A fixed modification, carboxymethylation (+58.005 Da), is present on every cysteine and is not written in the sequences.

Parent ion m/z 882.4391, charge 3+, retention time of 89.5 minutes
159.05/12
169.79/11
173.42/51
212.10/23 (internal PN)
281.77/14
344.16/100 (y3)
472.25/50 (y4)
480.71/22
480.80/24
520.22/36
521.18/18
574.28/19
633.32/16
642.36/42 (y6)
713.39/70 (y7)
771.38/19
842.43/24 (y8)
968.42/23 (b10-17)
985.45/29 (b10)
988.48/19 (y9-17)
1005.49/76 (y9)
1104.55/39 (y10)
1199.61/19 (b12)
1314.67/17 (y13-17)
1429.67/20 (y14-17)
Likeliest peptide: AISNNEADAVTLDGGLVYEAGLKPNN
Match probability: 0.90
Competing matches: none close
Chemical formula: C113H181N31O42 | Calculated monoisotopic mass: 2644.2980 Da | Precursor mass error: -1.0 ppm | Backbone bonds with an ion: 9 of 25 | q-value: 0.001 | Protein: Serotransferrin (TF, Q29443) | Protein positions: 69-94 | Protein's organism: Bos taurus | Termini: one end was not made by the enzyme

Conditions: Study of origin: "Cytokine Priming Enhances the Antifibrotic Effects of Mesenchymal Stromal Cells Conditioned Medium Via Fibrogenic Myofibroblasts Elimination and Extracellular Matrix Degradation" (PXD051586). In terms of species, the sample is from Homo sapiens. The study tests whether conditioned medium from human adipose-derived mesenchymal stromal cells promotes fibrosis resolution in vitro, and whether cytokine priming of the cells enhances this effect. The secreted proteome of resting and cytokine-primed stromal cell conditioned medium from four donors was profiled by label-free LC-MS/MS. Experimental condition: strain: adipose-derived mesenchymal stromal cells; material: conditioned medium; treatment: none (resting); extract: proteins retained on 3 kDa filter. Proteolytic enzyme: trypsin. Run on Orbitrap Fusion.